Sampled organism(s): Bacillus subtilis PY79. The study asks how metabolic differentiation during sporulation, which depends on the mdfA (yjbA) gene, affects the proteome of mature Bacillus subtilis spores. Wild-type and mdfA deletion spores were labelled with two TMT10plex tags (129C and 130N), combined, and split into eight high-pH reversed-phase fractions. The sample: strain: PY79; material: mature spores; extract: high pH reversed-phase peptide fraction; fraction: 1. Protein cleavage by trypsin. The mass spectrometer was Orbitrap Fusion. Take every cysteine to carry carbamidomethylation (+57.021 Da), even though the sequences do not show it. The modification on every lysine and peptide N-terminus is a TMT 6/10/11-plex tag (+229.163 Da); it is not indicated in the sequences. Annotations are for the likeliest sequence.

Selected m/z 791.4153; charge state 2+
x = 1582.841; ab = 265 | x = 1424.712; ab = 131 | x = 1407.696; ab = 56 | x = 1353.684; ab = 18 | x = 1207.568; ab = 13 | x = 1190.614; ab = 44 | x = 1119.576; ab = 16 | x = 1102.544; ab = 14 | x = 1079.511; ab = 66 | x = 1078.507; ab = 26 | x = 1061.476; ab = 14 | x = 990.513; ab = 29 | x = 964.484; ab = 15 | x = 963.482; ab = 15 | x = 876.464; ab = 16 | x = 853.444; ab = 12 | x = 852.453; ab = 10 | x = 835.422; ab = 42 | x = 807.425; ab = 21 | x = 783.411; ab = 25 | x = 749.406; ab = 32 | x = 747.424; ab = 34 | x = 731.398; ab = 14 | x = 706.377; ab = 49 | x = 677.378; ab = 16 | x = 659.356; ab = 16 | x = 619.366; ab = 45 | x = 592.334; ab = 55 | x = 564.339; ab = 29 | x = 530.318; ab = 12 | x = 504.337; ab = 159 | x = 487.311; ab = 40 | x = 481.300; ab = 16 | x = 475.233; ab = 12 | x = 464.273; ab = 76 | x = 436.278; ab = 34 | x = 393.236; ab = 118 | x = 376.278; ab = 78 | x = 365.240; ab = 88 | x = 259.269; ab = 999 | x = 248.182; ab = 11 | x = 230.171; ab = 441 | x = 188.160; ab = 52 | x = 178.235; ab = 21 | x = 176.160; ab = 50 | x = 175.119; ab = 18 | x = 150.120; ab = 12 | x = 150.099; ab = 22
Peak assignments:
376.278: y1
504.337: y2
619.366: y3
747.424: y4
876.464: y5
990.513: y6
393.236: b1
464.273: b2
592.334: b3
706.377: b4
835.422: b5
963.482: b6
1078.507: b7
487.311: y2-NH3
1061.476: b7-NH3
365.240: a1
436.278: a2
564.339: a3
807.425: a5
230.171: intact tag
964.484: b6 isotope
Assignment: YAQNEQDQK
Probability correct: 0.99
Modifications: only the fixed ones | Molecular formula: C62[13C]8H110N16[15N]2O23 | Mass error: -2.5 ppm | Bond coverage: 8 of 8 | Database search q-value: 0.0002 | Source protein: Sigma-G-dependent sporulation-specific SASP protein (csgA, P54379) | Position in protein: 61-69 | Measured neutral mass: 1580.816 Da